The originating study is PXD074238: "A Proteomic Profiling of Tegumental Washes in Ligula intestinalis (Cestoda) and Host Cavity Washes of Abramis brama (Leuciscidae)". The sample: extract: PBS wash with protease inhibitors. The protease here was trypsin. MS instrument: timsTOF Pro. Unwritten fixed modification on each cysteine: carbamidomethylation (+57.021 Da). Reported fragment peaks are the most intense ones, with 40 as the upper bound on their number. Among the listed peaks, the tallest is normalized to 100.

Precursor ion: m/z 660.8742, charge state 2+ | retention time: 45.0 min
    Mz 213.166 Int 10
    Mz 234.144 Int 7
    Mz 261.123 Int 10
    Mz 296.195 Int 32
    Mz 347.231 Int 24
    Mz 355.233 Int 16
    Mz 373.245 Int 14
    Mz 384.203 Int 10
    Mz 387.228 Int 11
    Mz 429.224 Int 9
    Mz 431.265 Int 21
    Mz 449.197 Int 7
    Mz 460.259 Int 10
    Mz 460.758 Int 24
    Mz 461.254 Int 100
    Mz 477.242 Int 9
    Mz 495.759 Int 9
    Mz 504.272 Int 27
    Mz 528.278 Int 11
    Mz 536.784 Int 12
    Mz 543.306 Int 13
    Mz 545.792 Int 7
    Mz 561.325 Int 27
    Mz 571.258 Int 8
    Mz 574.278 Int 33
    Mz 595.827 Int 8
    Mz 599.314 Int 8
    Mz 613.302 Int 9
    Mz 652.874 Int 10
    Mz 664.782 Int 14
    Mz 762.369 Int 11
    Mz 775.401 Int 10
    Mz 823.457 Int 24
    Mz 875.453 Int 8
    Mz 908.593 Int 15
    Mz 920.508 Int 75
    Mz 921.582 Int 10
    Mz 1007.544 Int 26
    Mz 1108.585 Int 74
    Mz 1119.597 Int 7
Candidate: IVTSPYVVDLSK 99%
Modifications: none
Mass error: +0.1 ppm
Observed mass: 1319.734 Da
Stretches of unproven order: I1-V2, Y6-V7, V8-D9, S11-K12
Fragment ions: {"234.144": "y2", "347.231": "y3", "561.325": "y5", "823.457": "y7", "920.508": "y8", "460.758": "y8++", "1007.544": "y9", "504.272": "y9++", "1108.585": "y10", "543.306": "y5-H2O", "495.759": "y9-NH3++", "545.792": "y10-H2O++", "595.827": "y11-NH3++", "296.195": "b3-H2O", "261.123": "PY internal"}